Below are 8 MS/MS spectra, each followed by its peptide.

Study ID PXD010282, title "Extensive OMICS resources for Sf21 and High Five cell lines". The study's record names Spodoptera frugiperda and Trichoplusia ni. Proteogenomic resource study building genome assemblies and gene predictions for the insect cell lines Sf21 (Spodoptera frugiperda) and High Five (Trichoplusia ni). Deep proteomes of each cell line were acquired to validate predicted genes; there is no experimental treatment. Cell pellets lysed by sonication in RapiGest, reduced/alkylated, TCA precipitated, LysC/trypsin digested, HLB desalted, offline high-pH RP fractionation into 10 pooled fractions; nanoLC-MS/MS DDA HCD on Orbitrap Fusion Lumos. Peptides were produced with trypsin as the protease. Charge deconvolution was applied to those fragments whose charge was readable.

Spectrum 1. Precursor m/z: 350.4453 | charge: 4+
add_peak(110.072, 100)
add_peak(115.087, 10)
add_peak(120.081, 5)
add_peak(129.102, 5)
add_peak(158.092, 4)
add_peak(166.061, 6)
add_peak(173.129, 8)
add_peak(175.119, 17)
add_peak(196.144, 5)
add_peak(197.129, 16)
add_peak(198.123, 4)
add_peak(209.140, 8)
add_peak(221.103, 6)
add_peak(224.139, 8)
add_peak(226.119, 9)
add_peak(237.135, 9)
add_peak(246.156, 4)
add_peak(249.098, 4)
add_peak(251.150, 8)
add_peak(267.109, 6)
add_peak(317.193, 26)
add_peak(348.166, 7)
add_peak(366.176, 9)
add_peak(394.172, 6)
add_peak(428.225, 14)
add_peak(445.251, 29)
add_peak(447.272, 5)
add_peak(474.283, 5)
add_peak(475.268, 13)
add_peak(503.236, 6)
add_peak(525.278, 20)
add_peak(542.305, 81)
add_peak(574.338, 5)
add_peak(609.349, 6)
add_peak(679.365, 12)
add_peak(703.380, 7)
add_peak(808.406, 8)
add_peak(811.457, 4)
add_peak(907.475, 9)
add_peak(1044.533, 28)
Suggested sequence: QLIHVEHPQAAR
Estimated confidence: confident, 99%
Precursor neutral mass: 1397.752 Da
Assigned peaks:
add_peak(110.072, 100) = Imm-H
add_peak(115.087, 10) = ?
add_peak(120.081, 5) = ?
add_peak(129.102, 5) = ?
add_peak(158.092, 4) = y1-NH3
add_peak(166.061, 6) = ?
add_peak(173.129, 8) = ?
add_peak(175.119, 17) = y1
add_peak(196.144, 5) = ?
add_peak(197.129, 16) = ?
add_peak(198.123, 4) = int(PQ-CO)
add_peak(209.140, 8) = int(HV-CO)
add_peak(221.103, 6) = ?
add_peak(224.139, 8) = b2-H2O
add_peak(226.119, 9) = int(PQ)
add_peak(237.135, 9) = int(HV)
add_peak(246.156, 4) = y2
add_peak(249.098, 4) = int(EH-H2O)
add_peak(251.150, 8) = int(IH)
add_peak(267.109, 6) = int(EH)
add_peak(317.193, 26) = y3
add_peak(348.166, 7) = int(HVE-H2O)
add_peak(366.176, 9) = int(HVE)
add_peak(394.172, 6) = ?
add_peak(428.225, 14) = y4-NH3
add_peak(445.251, 29) = y4
add_peak(447.272, 5) = ?
add_peak(474.283, 5) = b4-H2O
add_peak(475.268, 13) = b4-NH3
add_peak(503.236, 6) = int(HVEH)
add_peak(525.278, 20) = y5-NH3
add_peak(542.305, 81) = y5
add_peak(574.338, 5) = b5-NH3
add_peak(609.349, 6) = ?
add_peak(679.365, 12) = y6
add_peak(703.380, 7) = b6-NH3
add_peak(808.406, 8) = y7
add_peak(811.457, 4) = ?
add_peak(907.475, 9) = y8
add_peak(1044.533, 28) = y9

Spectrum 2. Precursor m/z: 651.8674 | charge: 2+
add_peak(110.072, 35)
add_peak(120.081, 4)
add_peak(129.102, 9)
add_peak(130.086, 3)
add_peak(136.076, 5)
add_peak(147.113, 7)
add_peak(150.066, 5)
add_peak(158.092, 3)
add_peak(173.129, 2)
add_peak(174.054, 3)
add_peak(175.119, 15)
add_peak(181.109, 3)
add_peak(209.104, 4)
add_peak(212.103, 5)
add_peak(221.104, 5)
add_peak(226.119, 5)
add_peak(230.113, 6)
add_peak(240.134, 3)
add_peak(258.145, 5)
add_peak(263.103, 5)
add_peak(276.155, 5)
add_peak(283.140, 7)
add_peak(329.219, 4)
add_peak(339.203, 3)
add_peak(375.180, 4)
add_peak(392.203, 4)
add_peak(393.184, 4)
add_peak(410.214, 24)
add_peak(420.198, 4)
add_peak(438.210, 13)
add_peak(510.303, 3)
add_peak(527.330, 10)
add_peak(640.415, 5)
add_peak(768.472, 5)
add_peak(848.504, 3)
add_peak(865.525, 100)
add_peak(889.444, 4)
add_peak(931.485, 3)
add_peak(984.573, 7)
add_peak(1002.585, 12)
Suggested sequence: GATAHPQLPAALR
Estimated confidence: confident, 99%
From protein: Ubiquitin-like protein 7 isoform X1 (LOC118274048, A0A9R0DC52)
Protein positions: 169-181
Precursor neutral mass: 1301.720 Da
Assigned peaks:
add_peak(110.072, 35) = Imm-H
add_peak(120.081, 4) = ?
add_peak(129.102, 9) = ?
add_peak(130.086, 3) = ?
add_peak(136.076, 5) = ?
add_peak(147.113, 7) = ?
add_peak(150.066, 5) = ?
add_peak(158.092, 3) = y1-NH3
add_peak(173.129, 2) = ?
add_peak(174.054, 3) = ?
add_peak(175.119, 15) = y1
add_peak(181.109, 3) = int(AH-CO)
add_peak(209.104, 4) = int(AH)
add_peak(212.103, 5) = b3-H2O
add_peak(221.104, 5) = ?
add_peak(226.119, 5) = int(PQ)
add_peak(230.113, 6) = b3
add_peak(240.134, 3) = int(PAA)
add_peak(258.145, 5) = ?
add_peak(263.103, 5) = ?
add_peak(276.155, 5) = ?
add_peak(283.140, 7) = b4-H2O
add_peak(329.219, 4) = ?
add_peak(339.203, 3) = int(PQL)
add_peak(375.180, 4) = ?
add_peak(392.203, 4) = ?
add_peak(393.184, 4) = ?
add_peak(410.214, 24) = a5
add_peak(420.198, 4) = b5-H2O
add_peak(438.210, 13) = b5
add_peak(510.303, 3) = y5-NH3
add_peak(527.330, 10) = y5
add_peak(640.415, 5) = y6
add_peak(768.472, 5) = y7
add_peak(848.504, 3) = y8-NH3
add_peak(865.525, 100) = y8
add_peak(889.444, 4) = ?
add_peak(931.485, 3) = ?
add_peak(984.573, 7) = ?
add_peak(1002.585, 12) = y9

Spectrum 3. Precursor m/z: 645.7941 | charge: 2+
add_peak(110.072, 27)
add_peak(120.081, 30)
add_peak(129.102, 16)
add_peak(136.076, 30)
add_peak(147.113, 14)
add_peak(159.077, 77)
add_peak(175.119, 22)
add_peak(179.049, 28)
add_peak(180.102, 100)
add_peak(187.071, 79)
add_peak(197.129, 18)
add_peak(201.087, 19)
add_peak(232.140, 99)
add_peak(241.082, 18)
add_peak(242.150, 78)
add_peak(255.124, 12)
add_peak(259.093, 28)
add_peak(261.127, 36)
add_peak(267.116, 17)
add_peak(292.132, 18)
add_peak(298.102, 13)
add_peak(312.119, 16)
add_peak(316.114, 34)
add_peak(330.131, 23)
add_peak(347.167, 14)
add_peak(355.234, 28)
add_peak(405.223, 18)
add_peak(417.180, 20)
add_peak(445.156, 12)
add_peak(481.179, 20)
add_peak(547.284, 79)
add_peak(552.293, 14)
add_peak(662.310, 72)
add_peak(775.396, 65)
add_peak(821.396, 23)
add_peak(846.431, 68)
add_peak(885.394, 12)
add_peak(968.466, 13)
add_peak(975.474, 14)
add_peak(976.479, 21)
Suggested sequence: DAEEALDSLDGR
Estimated confidence: confident, 99%
Precursor neutral mass: 1289.574 Da
Assigned peaks:
add_peak(110.072, 27) = ?
add_peak(120.081, 30) = ?
add_peak(129.102, 16) = ?
add_peak(136.076, 30) = ?
add_peak(147.113, 14) = ?
add_peak(159.077, 77) = a2
add_peak(175.119, 22) = y1
add_peak(179.049, 28) = ?
add_peak(180.102, 100) = ?
add_peak(187.071, 79) = b2
add_peak(197.129, 18) = ?
add_peak(201.087, 19) = int(AE)
add_peak(232.140, 99) = y2
add_peak(241.082, 18) = int(EE-H2O)
add_peak(242.150, 78) = ?
add_peak(255.124, 12) = ?
add_peak(259.093, 28) = int(EE)
add_peak(261.127, 36) = ?
add_peak(267.116, 17) = ?
add_peak(292.132, 18) = ?
add_peak(298.102, 13) = b3-H2O
add_peak(312.119, 16) = int(AEE-H2O)
add_peak(316.114, 34) = b3
add_peak(330.131, 23) = int(AEE)
add_peak(347.167, 14) = y3
add_peak(355.234, 28) = ?
add_peak(405.223, 18) = ?
add_peak(417.180, 20) = ?
add_peak(445.156, 12) = b4
add_peak(481.179, 20) = ?
add_peak(547.284, 79) = y5
add_peak(552.293, 14) = ?
add_peak(662.310, 72) = y6
add_peak(775.396, 65) = y7
add_peak(821.396, 23) = ?
add_peak(846.431, 68) = y8
add_peak(885.394, 12) = ?
add_peak(968.466, 13) = ?
add_peak(975.474, 14) = y9
add_peak(976.479, 21) = ?

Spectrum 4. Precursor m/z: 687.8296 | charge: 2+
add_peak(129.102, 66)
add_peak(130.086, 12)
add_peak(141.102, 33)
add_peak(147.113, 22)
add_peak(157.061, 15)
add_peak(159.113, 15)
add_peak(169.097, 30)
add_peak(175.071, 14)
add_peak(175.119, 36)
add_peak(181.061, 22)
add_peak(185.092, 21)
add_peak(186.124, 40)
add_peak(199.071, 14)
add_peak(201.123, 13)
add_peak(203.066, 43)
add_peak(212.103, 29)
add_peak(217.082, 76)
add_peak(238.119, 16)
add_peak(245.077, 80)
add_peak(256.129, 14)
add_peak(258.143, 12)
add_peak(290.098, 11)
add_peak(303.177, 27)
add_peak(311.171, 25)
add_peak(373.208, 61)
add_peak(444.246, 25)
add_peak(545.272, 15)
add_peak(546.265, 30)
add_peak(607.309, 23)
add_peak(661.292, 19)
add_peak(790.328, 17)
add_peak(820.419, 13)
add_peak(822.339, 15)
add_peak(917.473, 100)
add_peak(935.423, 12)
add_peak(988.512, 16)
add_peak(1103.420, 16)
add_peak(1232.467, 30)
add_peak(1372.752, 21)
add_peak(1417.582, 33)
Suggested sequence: SDSPAPNVYAPEK
Estimated confidence: confident, 99%
Precursor neutral mass: 1373.645 Da
Assigned peaks:
add_peak(129.102, 66) = y1-H2O
add_peak(130.086, 12) = y1-NH3
add_peak(141.102, 33) = ?
add_peak(147.113, 22) = y1
add_peak(157.061, 15) = ?
add_peak(159.113, 15) = ?
add_peak(169.097, 30) = ?
add_peak(175.071, 14) = a2
add_peak(175.119, 36) = ?
add_peak(181.061, 22) = ?
add_peak(185.092, 21) = ?
add_peak(186.124, 40) = ?
add_peak(199.071, 14) = ?
add_peak(201.123, 13) = ?
add_peak(203.066, 43) = b2
add_peak(212.103, 29) = ?
add_peak(217.082, 76) = ?
add_peak(238.119, 16) = int(SPA-H2O)
add_peak(245.077, 80) = ?
add_peak(256.129, 14) = int(SPA)
add_peak(258.143, 12) = y2-H2O
add_peak(290.098, 11) = b3
add_peak(303.177, 27) = ?
add_peak(311.171, 25) = int(PNV)
add_peak(373.208, 61) = y3
add_peak(444.246, 25) = y4
add_peak(545.272, 15) = int(PNVYA)
add_peak(546.265, 30) = ?
add_peak(607.309, 23) = y5
add_peak(661.292, 19) = ?
add_peak(790.328, 17) = ?
add_peak(820.419, 13) = y7
add_peak(822.339, 15) = ?
add_peak(917.473, 100) = y8
add_peak(935.423, 12) = ?
add_peak(988.512, 16) = y9
add_peak(1103.420, 16) = ?
add_peak(1232.467, 30) = ?
add_peak(1372.752, 21) = ?
add_peak(1417.582, 33) = ?

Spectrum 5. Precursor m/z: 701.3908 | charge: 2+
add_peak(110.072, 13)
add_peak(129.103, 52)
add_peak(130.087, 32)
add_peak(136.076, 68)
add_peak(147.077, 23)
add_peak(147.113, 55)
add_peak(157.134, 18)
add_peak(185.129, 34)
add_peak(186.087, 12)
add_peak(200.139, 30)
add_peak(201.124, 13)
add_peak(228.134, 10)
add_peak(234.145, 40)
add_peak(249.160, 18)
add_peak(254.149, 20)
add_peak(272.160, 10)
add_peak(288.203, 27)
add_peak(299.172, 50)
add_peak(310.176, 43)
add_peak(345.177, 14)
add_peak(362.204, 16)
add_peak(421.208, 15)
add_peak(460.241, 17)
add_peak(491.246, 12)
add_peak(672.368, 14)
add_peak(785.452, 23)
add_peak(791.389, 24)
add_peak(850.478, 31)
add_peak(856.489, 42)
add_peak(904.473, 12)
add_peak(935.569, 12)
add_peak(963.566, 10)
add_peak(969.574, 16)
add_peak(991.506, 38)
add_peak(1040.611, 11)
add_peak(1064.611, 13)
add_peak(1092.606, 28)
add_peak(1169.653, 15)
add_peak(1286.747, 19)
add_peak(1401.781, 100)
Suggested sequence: DIRPAPSLIEYK
Estimated confidence: probable, 90%
Precursor neutral mass: 1400.767 Da
Assigned peaks:
add_peak(110.072, 13) = ?
add_peak(129.103, 52) = y1-H2O
add_peak(130.087, 32) = y1-NH3
add_peak(136.076, 68) = Imm-Y
add_peak(147.077, 23) = ?
add_peak(147.113, 55) = y1
add_peak(157.134, 18) = ?
add_peak(185.129, 34) = ?
add_peak(186.087, 12) = ?
add_peak(200.139, 30) = ?
add_peak(201.124, 13) = a2
add_peak(228.134, 10) = ?
add_peak(234.145, 40) = ?
add_peak(249.160, 18) = ?
add_peak(254.149, 20) = ?
add_peak(272.160, 10) = ?
add_peak(288.203, 27) = ?
add_peak(299.172, 50) = ?
add_peak(310.176, 43) = y2
add_peak(345.177, 14) = ?
add_peak(362.204, 16) = ?
add_peak(421.208, 15) = y3-H2O
add_peak(460.241, 17) = ?
add_peak(491.246, 12) = ?
add_peak(672.368, 14) = ?
add_peak(785.452, 23) = ?
add_peak(791.389, 24) = ?
add_peak(850.478, 31) = b8
add_peak(856.489, 42) = ?
add_peak(904.473, 12) = ?
add_peak(935.569, 12) = a9
add_peak(963.566, 10) = b9
add_peak(969.574, 16) = ?
add_peak(991.506, 38) = ?
add_peak(1040.611, 11) = ?
add_peak(1064.611, 13) = a10
add_peak(1092.606, 28) = b10
add_peak(1169.653, 15) = ?
add_peak(1286.747, 19) = y11
add_peak(1401.781, 100) = parent

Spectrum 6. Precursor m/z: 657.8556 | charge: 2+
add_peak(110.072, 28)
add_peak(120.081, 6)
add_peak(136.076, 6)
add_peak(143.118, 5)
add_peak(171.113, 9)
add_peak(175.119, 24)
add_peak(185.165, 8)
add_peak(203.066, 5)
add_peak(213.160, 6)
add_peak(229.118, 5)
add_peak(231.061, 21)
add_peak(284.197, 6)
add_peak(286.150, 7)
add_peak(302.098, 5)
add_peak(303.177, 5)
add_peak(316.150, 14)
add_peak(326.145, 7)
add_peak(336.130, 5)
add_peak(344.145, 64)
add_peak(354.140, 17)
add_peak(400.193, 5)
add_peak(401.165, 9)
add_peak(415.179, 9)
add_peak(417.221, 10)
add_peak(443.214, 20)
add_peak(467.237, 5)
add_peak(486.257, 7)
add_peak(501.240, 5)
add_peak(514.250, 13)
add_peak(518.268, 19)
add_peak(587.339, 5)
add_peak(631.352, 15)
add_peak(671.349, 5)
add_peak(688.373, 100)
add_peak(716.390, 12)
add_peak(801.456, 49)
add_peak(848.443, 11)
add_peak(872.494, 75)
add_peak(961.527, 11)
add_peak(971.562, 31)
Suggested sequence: DDIVALGITNQR
Estimated confidence: confident, 99%
Precursor neutral mass: 1313.697 Da
Assigned peaks:
add_peak(110.072, 28) = ?
add_peak(120.081, 6) = ?
add_peak(136.076, 6) = ?
add_peak(143.118, 5) = int(VA-CO)
add_peak(171.113, 9) = int(VA)
add_peak(175.119, 24) = y1
add_peak(185.165, 8) = int(IV-CO)
add_peak(203.066, 5) = a2
add_peak(213.160, 6) = int(IV)
add_peak(229.118, 5) = int(DI)
add_peak(231.061, 21) = b2
add_peak(284.197, 6) = int(IVA)
add_peak(286.150, 7) = y2-NH3
add_peak(302.098, 5) = ?
add_peak(303.177, 5) = y2
add_peak(316.150, 14) = a3
add_peak(326.145, 7) = ?
add_peak(336.130, 5) = ?
add_peak(344.145, 64) = b3
add_peak(354.140, 17) = ?
add_peak(400.193, 5) = y3-NH3
add_peak(401.165, 9) = ?
add_peak(415.179, 9) = ?
add_peak(417.221, 10) = y3
add_peak(443.214, 20) = b4
add_peak(467.237, 5) = ?
add_peak(486.257, 7) = a5
add_peak(501.240, 5) = y4-NH3
add_peak(514.250, 13) = b5
add_peak(518.268, 19) = y4
add_peak(587.339, 5) = ?
add_peak(631.352, 15) = y5
add_peak(671.349, 5) = y6-NH3
add_peak(688.373, 100) = y6
add_peak(716.390, 12) = ?
add_peak(801.456, 49) = y7
add_peak(848.443, 11) = ?
add_peak(872.494, 75) = y8
add_peak(961.527, 11) = ?
add_peak(971.562, 31) = y9

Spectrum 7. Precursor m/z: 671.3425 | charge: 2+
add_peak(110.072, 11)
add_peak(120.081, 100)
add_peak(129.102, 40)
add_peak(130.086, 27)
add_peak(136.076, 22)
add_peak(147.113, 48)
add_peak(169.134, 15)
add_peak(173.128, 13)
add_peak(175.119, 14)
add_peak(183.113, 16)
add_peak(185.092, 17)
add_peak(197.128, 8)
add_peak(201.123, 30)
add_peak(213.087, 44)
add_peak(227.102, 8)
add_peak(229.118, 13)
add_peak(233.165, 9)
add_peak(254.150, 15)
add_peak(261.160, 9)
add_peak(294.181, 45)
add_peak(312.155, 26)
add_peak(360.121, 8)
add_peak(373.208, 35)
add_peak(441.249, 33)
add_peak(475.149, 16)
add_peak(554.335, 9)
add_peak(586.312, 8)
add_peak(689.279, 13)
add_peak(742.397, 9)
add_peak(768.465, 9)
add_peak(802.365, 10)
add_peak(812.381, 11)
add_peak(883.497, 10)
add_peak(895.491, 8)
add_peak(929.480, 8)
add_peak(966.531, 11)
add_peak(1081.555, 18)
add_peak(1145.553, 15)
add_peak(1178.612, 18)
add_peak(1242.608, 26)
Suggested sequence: VPDM[+15.9949]DTLIFFK
Estimated confidence: confident, 99%
Precursor neutral mass: 1340.670 Da
Assigned peaks:
add_peak(110.072, 11) = ?
add_peak(120.081, 100) = Imm-F
add_peak(129.102, 40) = y1-H2O
add_peak(130.086, 27) = y1-NH3
add_peak(136.076, 22) = ?
add_peak(147.113, 48) = y1
add_peak(169.134, 15) = a2
add_peak(173.128, 13) = ?
add_peak(175.119, 14) = ?
add_peak(183.113, 16) = ?
add_peak(185.092, 17) = int(PD-CO)
add_peak(197.128, 8) = b2
add_peak(201.123, 30) = ?
add_peak(213.087, 44) = int(PD)
add_peak(227.102, 8) = ?
add_peak(229.118, 13) = ?
add_peak(233.165, 9) = int(IF-CO)
add_peak(254.150, 15) = ?
add_peak(261.160, 9) = int(IF)
add_peak(294.181, 45) = y2
add_peak(312.155, 26) = b3
add_peak(360.121, 8) = int(PDM[+15.9949])
add_peak(373.208, 35) = ?
add_peak(441.249, 33) = y3
add_peak(475.149, 16) = int(PDM[+15.9949]D)
add_peak(554.335, 9) = y4
add_peak(586.312, 8) = ?
add_peak(689.279, 13) = int(PDM[+15.9949]DTL)
add_peak(742.397, 9) = ?
add_peak(768.465, 9) = y6
add_peak(802.365, 10) = ?
add_peak(812.381, 11) = ?
add_peak(883.497, 10) = y7
add_peak(895.491, 8) = ?
add_peak(929.480, 8) = ?
add_peak(966.531, 11) = y8-CH4SO
add_peak(1081.555, 18) = y9-CH4SO
add_peak(1145.553, 15) = y9
add_peak(1178.612, 18) = y10-CH4SO
add_peak(1242.608, 26) = y10

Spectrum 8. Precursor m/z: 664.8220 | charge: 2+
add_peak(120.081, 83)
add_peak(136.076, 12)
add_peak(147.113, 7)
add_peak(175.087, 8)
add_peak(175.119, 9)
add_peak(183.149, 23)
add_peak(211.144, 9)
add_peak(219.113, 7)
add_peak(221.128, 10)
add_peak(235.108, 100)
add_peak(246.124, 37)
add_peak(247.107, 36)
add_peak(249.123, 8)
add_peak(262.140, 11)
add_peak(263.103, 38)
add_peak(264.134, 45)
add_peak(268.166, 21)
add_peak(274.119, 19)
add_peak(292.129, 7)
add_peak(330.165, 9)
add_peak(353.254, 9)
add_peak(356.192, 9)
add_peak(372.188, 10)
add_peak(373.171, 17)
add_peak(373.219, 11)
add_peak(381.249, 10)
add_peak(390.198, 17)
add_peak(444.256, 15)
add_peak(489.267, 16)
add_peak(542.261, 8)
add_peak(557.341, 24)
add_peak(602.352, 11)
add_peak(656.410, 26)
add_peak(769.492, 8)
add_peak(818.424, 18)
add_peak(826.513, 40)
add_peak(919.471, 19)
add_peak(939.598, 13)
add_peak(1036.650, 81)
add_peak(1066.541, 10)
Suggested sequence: DFFTSELVQDK
Estimated confidence: confident, 99%
Precursor neutral mass: 1327.629 Da
Assigned peaks:
add_peak(120.081, 83) = Imm-F
add_peak(136.076, 12) = ?
add_peak(147.113, 7) = y1
add_peak(175.087, 8) = ?
add_peak(175.119, 9) = ?
add_peak(183.149, 23) = ?
add_peak(211.144, 9) = ?
add_peak(219.113, 7) = ?
add_peak(221.128, 10) = int(FT-CO)
add_peak(235.108, 100) = a2
add_peak(246.124, 37) = ?
add_peak(247.107, 36) = ?
add_peak(249.123, 8) = int(FT)
add_peak(262.140, 11) = y2
add_peak(263.103, 38) = b2
add_peak(264.134, 45) = ?
add_peak(268.166, 21) = ?
add_peak(274.119, 19) = ?
add_peak(292.129, 7) = ?
add_peak(330.165, 9) = int(SEL)
add_peak(353.254, 9) = ?
add_peak(356.192, 9) = ?
add_peak(372.188, 10) = y3-H2O
add_peak(373.171, 17) = y3-NH3
add_peak(373.219, 11) = ?
add_peak(381.249, 10) = ?
add_peak(390.198, 17) = y3
add_peak(444.256, 15) = ?
add_peak(489.267, 16) = y4
add_peak(542.261, 8) = ?
add_peak(557.341, 24) = ?
add_peak(602.352, 11) = y5
add_peak(656.410, 26) = ?
add_peak(769.492, 8) = ?
add_peak(818.424, 18) = y7
add_peak(826.513, 40) = ?
add_peak(919.471, 19) = y8
add_peak(939.598, 13) = ?
add_peak(1036.650, 81) = ?
add_peak(1066.541, 10) = y9